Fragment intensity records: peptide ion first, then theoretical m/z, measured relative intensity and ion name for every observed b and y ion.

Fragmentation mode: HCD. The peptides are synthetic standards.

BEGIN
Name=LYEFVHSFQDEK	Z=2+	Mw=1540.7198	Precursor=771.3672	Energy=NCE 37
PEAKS
147.113 <0.511> y1
276.155 <0.517> y2
277.155 <1.000> b2
391.182 <0.216> y3
406.197 <0.416> b3
445.704 <0.168> y7(2+)
495.238 <0.163> y8(2+)
519.241 <0.134> y4
666.309 <0.331> y5
753.341 <0.635> y6
789.393 <0.122> b6
890.400 <0.616> y7
989.469 <0.264> y8
1136.537 <0.126> y9
1265.580 <0.164> y10
1266.579 <0.150> b10
END

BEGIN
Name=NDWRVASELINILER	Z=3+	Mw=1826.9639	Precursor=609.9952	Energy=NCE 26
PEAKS
175.119 <0.059> y1
230.077 <0.070> b2
265.668 <0.009> y4(2+)
286.632 <0.002> b4(2+)
304.162 <0.109> y2
322.690 <0.031> y5(2+)
336.167 <0.017> b5(2+)
371.685 <0.035> b6(2+)
379.232 <0.087> y6(2+)
415.201 <0.024> b7(2+)
416.156 <0.013> b3
417.246 <0.381> y3
435.774 <0.030> y7(2+)
479.723 <0.215> b8(2+)
500.295 <0.003> y8(2+)
530.330 <0.230> y4
536.265 <0.202> b9(2+)
543.811 <0.004> y9(2+)
572.258 <0.021> b4
592.807 <0.066> b10(2+)
644.373 <1.000> y5
649.828 <0.073> b11(2+)
671.326 <0.031> b5
706.370 <0.064> b12(2+)
742.363 <0.077> b6
757.457 <0.413> y6
799.954 <0.136> y13(2+)
829.395 <0.043> b7
857.468 <0.044> y14(2+)
870.541 <0.101> y7
958.438 <0.450> b8
999.583 <0.021> y8
1071.522 <0.417> b9
1086.615 <0.034> y9
1157.652 <0.004> y10
1184.606 <0.052> b10
1298.649 <0.030> b11
END

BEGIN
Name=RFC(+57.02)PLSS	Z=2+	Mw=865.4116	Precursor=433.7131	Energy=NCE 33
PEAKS
106.050 <0.033> y1
193.082 <0.137> y2
304.177 <0.076> b2
306.166 <0.004> y3
381.192 <0.010> b6(2+)
403.219 <0.004> y4
464.207 <1.000> b3
561.260 <0.056> b4
674.344 <0.107> b5
761.376 <0.017> b6
END

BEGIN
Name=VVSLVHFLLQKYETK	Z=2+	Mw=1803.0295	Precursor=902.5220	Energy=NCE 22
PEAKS
248.160 <0.714> y2
377.203 <0.182> y3
399.260 <0.341> b4
498.329 <0.482> b5
540.266 <0.323> y4
635.388 <0.508> b6
653.861 <0.711> y10(2+)
668.361 <0.231> y5
778.945 <0.563> b13(2+)
782.456 <0.372> b7
796.420 <0.316> y6
803.454 <0.698> y13(2+)
829.469 <0.457> b14(2+)
895.540 <0.525> b8
909.504 <0.223> y7
1008.624 <0.344> b9
1022.588 <0.271> y8
1136.683 <0.329> b10
1169.656 <0.581> y9
1264.778 <0.381> b11
1306.715 <1.000> y10
END

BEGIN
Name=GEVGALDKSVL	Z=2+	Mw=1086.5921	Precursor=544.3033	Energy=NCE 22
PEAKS
132.102 <0.899> y1
187.071 <0.527> b2
231.170 <0.142> y2
286.140 <0.384> b3
318.202 <0.016> y3
343.161 <0.118> b4
373.226 <0.007> y7(2+)
401.737 <0.008> y8(2+)
414.198 <0.249> b5
429.222 <0.150> b9(2+)
446.297 <0.052> y4
451.271 <0.816> y9(2+)
478.756 <0.316> b10(2+)
527.282 <0.143> b6
561.324 <0.313> y5
642.309 <0.037> b7
674.408 <0.441> y6
745.445 <0.218> y7
802.467 <1.000> y8
857.436 <0.533> b9
901.535 <0.233> y9
956.505 <0.881> b10
END

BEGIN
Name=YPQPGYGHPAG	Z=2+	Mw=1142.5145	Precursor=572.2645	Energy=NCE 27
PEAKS
244.129 <0.485> y3
261.123 <0.145> b2
378.177 <0.030> y8(2+)
389.182 <0.258> b3
438.210 <0.088> y5
442.206 <0.058> y9(2+)
450.704 <0.073> b8(2+)
490.733 <0.456> y10(2+)
499.230 <0.025> b9(2+)
534.749 <0.145> b10(2+)
658.294 <0.084> y7
755.347 <1.000> y8
763.341 <0.027> b7
883.406 <0.072> y9
900.400 <0.308> b8
980.458 <0.028> y10
END

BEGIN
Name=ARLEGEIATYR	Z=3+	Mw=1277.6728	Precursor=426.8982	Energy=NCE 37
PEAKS
175.119 <0.373> y1
220.119 <0.013> y3(2+)
228.146 <0.146> b2
255.637 <0.002> y4(2+)
328.672 <0.004> b6(2+)
338.182 <0.217> y2
341.230 <0.056> b3
439.230 <0.524> y3
470.272 <0.245> b4
510.267 <0.922> y4
527.294 <0.344> b5
623.351 <0.140> y5
656.336 <1.000> b6
752.394 <0.007> y6
769.420 <0.062> b7
809.415 <0.008> y7
840.457 <0.007> b8
END